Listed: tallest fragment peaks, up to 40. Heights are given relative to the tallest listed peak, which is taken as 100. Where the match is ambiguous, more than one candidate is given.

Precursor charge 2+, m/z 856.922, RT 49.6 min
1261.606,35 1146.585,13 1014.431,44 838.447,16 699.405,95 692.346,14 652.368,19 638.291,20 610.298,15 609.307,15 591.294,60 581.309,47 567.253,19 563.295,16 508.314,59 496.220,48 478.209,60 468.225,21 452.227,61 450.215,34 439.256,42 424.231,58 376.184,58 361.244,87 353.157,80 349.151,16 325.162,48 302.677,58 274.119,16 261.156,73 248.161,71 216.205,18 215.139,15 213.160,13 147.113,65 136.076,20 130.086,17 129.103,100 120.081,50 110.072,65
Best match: ASGHVDAFNDPLIDNK
Confidence: very high, 99%
Formula: C74H113N21O26
Calculated monoisotopic mass: 1711.8166 Da
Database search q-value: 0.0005
Marked peaks: imm H at 110.072, imm F at 120.081, y1-H2O at 129.103, y1-NH3 at 130.086, y1 at 147.113, y2 at 261.156, a4 at 325.162, b4 at 353.157, y3 at 376.184, a5 at 424.231, internal-DPLI at 439.256, b5 at 452.227, b6 at 567.253, a7 at 610.298, b7 at 638.291, y6 at 699.405, b10 at 1014.431, y10 at 1146.585, y11 at 1261.606

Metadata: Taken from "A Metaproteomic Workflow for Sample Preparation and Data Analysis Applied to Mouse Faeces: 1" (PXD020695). Experimental condition: organism: mouse gut metagenome; material: faeces. Proteins were proteolysed with trypsin. Mass spectrometer Q Exactive HF, fragmentation HCD.